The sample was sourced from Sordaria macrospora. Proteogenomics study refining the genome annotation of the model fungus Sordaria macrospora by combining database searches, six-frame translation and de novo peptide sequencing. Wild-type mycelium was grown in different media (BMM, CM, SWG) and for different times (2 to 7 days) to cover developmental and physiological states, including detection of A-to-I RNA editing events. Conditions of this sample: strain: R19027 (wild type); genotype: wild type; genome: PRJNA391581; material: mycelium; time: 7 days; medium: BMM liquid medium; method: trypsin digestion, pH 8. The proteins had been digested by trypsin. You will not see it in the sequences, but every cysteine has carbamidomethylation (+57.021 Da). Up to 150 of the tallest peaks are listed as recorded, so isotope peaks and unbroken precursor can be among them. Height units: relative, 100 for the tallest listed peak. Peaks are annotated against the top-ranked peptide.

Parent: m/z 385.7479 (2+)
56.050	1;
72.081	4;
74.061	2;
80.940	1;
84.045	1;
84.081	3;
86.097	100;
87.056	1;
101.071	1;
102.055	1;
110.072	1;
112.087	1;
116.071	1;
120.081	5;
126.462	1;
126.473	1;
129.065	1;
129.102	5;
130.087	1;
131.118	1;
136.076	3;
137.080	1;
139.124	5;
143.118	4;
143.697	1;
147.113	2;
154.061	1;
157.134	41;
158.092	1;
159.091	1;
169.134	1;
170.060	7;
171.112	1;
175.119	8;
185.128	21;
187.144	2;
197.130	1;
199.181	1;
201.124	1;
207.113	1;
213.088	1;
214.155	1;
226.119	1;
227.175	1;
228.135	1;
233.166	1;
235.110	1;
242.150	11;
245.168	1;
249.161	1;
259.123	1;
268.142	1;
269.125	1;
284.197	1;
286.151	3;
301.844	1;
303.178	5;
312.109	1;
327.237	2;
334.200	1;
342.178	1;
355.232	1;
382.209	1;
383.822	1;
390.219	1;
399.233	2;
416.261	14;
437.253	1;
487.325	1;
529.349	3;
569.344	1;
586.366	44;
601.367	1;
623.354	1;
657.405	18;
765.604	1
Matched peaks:
- 84.045: Q-NH3 immonium
- 86.097: L/I immonium
- 101.071: Q immonium
- 112.087: R-NH3 immonium
- 129.065: internal AG
- 143.118: internal GL-CO
- 157.134: a2
- 158.092: y1-NH3
- 171.112: internal GL
- 175.119: y1
- 185.128: b2
- 199.181: internal LL-CO
- 214.155: a3
- 227.175: internal LL
- 242.150: b3
- 284.197: internal GLL
- 286.151: y2-NH3
- 303.178: y2
- 327.237: a4
- 355.232: b4
- 399.233: y3-NH3
- 416.261: y3
- 529.349: y4
- 569.344: y5-NH3
- 586.366: y5
- 657.405: y6
Assignment: LAGLLQR
Assignment confidence: confident
Other contenders: none in contention
Formula: C34H63N11O9; Calculated monoisotopic mass: 769.4810 Da; Mass error: +0.3 ppm; Intensity explained: 83%; Bond coverage: 6 of 6; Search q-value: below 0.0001; Source protein: Carboxypeptidase (SMACR_07906, A0A8S8ZU49); Residues: 461-467; Protein's organism: Sordaria macrospora; Neutral mass: 769.481 Da